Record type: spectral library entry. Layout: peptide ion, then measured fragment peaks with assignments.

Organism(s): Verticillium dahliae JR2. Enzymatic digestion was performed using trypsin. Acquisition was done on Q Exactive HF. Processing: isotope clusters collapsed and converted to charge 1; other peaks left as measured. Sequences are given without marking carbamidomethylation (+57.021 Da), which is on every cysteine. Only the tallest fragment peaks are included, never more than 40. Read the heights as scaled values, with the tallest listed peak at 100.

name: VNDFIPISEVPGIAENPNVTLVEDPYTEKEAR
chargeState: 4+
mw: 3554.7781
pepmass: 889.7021
moz: [246.156, 268.165, 280.165, 298.176, 311.171, 316.150, 329.145, 339.202, 376.188, 377.144, 409.207, 427.219, 431.192, 448.220, 468.245, 476.211, 490.229, 498.296, 526.288, 561.303, 565.261, 582.289, 589.298, 733.379, 868.439, 892.448, 975.487, 993.500, 1015.510, 1106.576, 1108.527, 1237.568, 1336.637, 1449.718, 1550.766, 1860.937, 1974.972, 2104.009, 2425.181, 2442.214]
intensity: [7, 10, 7, 5, 5, 5, 21, 7, 5, 18, 11, 31, 7, 14, 14, 15, 16, 9, 24, 7, 12, 14, 21, 5, 5, 8, 8, 100, 9, 6, 18, 26, 19, 24, 22, 27, 6, 6, 7, 50]
ann: ["y2", "PGI internal", "PIS-H2O internal", "PIS internal", "PNV internal", "SEV internal", "b3", "PGIA internal", "DFI internal", "NDF internal", null, "PISE internal", null, "a4", "PGIAE internal", "b4", "NDFI internal", null, "PISEV internal", "a5", null, "PGIAEN internal", "b5", "y6", null, null, "y8-H2O", "y8", "b9", null, "y9", "y10", "y11", "y12", "y13", "y16", "y17", "y18", "y22-NH3", "y22"]
Confidence in the match: secure, 99%

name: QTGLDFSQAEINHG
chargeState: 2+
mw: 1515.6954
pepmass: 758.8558
moz: [110.072, 120.081, 129.103, 131.310, 140.071, 143.082, 143.118, 144.564, 152.121, 171.113, 175.119, 179.406, 185.093, 202.120, 212.104, 213.099, 222.480, 229.121, 230.114, 235.108, 240.135, 252.107, 269.125, 286.140, 299.063, 327.142, 351.169, 355.197, 383.193, 440.226, 497.236, 498.220, 551.262, 569.266, 640.306, 761.436, 855.399, 913.493, 1002.460, 1471.759]
intensity: [74, 48, 19, 13, 31, 20, 25, 13, 14, 18, 20, 14, 58, 18, 22, 100, 39, 23, 81, 18, 16, 29, 18, 26, 15, 99, 16, 76, 52, 28, 52, 57, 15, 20, 28, 54, 50, 25, 16, 13]
ann: ["immonium H", "immonium F", null, null, null, null, "GL-CO internal", null, null, "GL internal", null, null, null, "a2", "b2-H2O", "y2", null, "LD internal", "b2", "FS internal", null, "NH internal", "b3-H2O", "GLD internal", null, "y3", null, null, "b4-NH3", "y4", "b5-H2O", "b5-NH3", "y5-H2O", "y5", "y6", null, "y8", null, "y9", null]
Confidence in the match: secure, 99%